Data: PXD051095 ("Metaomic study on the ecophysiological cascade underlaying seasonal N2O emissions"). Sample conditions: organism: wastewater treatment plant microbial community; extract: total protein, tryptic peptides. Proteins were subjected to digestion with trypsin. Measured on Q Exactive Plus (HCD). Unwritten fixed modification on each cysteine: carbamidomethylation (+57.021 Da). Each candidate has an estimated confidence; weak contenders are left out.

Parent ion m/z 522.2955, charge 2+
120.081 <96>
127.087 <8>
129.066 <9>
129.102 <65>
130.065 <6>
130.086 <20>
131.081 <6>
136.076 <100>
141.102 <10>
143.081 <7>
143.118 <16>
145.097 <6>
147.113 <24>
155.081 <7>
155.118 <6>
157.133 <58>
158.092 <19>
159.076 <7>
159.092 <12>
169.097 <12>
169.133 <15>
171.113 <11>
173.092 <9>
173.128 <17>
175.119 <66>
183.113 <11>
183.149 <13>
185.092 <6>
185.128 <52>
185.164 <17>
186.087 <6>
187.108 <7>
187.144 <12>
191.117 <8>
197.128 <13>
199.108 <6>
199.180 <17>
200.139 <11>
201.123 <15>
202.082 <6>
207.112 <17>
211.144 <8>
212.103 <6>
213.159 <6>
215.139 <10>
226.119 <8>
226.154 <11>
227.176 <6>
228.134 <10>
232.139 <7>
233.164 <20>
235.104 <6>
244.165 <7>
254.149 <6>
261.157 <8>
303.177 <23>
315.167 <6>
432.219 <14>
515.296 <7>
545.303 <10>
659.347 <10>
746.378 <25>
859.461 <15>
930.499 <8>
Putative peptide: IALSNLEAGR (prob. 0.99)
Modified residues: none
Calculated mass: 1042.5771 Da
Explained intensity: 29%
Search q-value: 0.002
Stretches of unproven order: none
Interpreted peaks:
120.081 <96> (?)
127.087 <8> (?)
129.066 <9> (?)
129.102 <65> (?)
130.065 <6> (?)
130.086 <20> (?)
131.081 <6> (?)
136.076 <100> (?)
141.102 <10> (?)
143.081 <7> (?)
143.118 <16> (?)
145.097 <6> (?)
147.113 <24> (?)
155.081 <7> (?)
155.118 <6> (?)
157.133 <58> (a2+)
158.092 <19> (y1-NH3+)
159.076 <7> (?)
159.092 <12> (?)
169.097 <12> (?)
169.133 <15> (?)
171.113 <11> (?)
173.092 <9> (?)
173.128 <17> (?)
175.119 <66> (y1+)
183.113 <11> (?)
183.149 <13> (?)
185.092 <6> (?)
185.128 <52> (b2+)
185.164 <17> (?)
186.087 <6> (?)
187.108 <7> (?)
187.144 <12> (?)
191.117 <8> (?)
197.128 <13> (?)
199.108 <6> (?)
199.180 <17> (?)
200.139 <11> (?)
201.123 <15> (?)
202.082 <6> (?)
207.112 <17> (?)
211.144 <8> (?)
212.103 <6> (?)
213.159 <6> (?)
215.139 <10> (?)
226.119 <8> (?)
226.154 <11> (?)
227.176 <6> (?)
228.134 <10> (?)
232.139 <7> (y2+)
233.164 <20> (?)
235.104 <6> (?)
244.165 <7> (?)
254.149 <6> (?)
261.157 <8> (?)
303.177 <23> (y3+)
315.167 <6> (int(LSN))
432.219 <14> (y4+)
515.296 <7> (?)
545.303 <10> (y5+)
659.347 <10> (y6+)
746.378 <25> (y7+)
859.461 <15> (y8+)
930.499 <8> (y9+)